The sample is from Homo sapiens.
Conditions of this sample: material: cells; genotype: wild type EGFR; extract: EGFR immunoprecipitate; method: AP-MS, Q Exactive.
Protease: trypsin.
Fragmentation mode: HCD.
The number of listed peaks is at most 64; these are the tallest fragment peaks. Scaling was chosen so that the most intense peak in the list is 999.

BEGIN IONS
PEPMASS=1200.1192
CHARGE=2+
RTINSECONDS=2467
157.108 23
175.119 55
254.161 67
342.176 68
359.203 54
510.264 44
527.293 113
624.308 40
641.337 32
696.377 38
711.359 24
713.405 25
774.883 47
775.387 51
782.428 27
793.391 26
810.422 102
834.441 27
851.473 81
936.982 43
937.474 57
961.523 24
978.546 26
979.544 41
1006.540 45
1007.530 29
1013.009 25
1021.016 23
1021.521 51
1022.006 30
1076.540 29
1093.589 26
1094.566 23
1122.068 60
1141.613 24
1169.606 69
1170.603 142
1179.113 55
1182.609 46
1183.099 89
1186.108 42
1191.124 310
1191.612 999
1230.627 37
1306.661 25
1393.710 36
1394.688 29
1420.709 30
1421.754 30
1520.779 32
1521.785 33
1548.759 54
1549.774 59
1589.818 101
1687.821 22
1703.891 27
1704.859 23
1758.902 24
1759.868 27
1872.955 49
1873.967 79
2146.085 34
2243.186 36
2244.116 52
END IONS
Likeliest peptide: RPAGSVQNPVYHNQPLNPAPSR
Posterior probability: 0.99
Chemical formula: C104H163N35O31
Monoisotopic mass: 2398.2254 Da
Precursor error: -0.7 ppm
Protein: Epidermal growth factor receptor (EGFR, P00533)
Observed mass: 2398.224 Da
Peaks accounted for: 175.119 y1, 359.203 y3, 527.293 y5, 641.337 y6, 851.473 y8, 979.544 y9, 1093.589 y10, 1230.627 y11, 1393.710 y12, 1589.818 y14, 2146.085 y20, 1122.068 y21++, 254.161 b2, 696.377 b7, 810.422 b8, 1006.540 b10, 1169.606 b11, 1306.661 b12, 1420.709 b13, 1548.759 b14, 774.883 b14++, 1758.902 b16, 1872.955 b17, 936.982 b17++, 1021.016 b19++, 157.108 y1-H2O, 342.176 y3-NH3, 510.264 y5-NH3, 624.308 y6-NH3, 834.441 y8-NH3, 961.523 y9-H2O, 1076.540 y10-NH3, 793.391 b8-NH3, 782.428 a8, 978.546 a10, 1141.613 a11, 1520.779 a14, 1191.124 p-H2O++, 1191.612 p-NH3++, 775.387 b14++ isotope, 1021.521 b19++ isotope, 1521.785 a14 isotope, 1549.774 b14 isotope, 1873.967 b17 isotope